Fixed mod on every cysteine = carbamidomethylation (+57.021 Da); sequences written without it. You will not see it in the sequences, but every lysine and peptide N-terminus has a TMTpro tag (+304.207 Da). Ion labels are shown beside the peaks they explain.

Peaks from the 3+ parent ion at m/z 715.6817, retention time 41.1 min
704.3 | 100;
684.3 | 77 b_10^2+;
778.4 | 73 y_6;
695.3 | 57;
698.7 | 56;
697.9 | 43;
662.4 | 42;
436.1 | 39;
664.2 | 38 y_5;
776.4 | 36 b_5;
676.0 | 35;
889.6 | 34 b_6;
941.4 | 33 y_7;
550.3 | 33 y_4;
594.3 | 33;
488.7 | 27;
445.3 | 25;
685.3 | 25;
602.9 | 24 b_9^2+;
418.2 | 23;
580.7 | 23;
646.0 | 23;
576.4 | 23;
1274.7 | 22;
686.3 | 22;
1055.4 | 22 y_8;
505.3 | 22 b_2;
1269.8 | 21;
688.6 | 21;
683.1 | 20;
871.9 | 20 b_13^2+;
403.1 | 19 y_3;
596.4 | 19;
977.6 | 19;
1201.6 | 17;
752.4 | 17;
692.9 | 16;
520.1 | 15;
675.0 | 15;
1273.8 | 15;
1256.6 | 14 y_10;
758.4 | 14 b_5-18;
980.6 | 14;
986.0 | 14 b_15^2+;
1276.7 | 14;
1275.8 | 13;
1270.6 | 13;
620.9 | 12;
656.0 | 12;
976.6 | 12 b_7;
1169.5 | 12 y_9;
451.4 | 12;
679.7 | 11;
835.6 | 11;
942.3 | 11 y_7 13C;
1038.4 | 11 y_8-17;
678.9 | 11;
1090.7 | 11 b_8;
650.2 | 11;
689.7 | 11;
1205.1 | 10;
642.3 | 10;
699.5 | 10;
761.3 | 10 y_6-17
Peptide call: ISPSSLSNNYNNM[Oxidation]NNR
P(correct): 0.99
Next best: n/a
Elemental formula: C81[13C]7H142N26[15N]2O32S | Explained intensity: 35% | Residues whose order the peaks leave open: I1-S2, P3-S5

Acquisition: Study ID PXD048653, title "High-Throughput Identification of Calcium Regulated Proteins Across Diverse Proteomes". Taxonomy: Homo sapiens. Sample conditions: strain: HEK293T; material: cell lysate, soluble fraction after heating; treatment: thermal gradient 42-62 °C (PISA); fraction: 3. Enzymatic digestion was performed using trypsin. These are CID spectra acquired on Orbitrap Eclipse. Expect fragment mass errors of up to 0.5 m/z.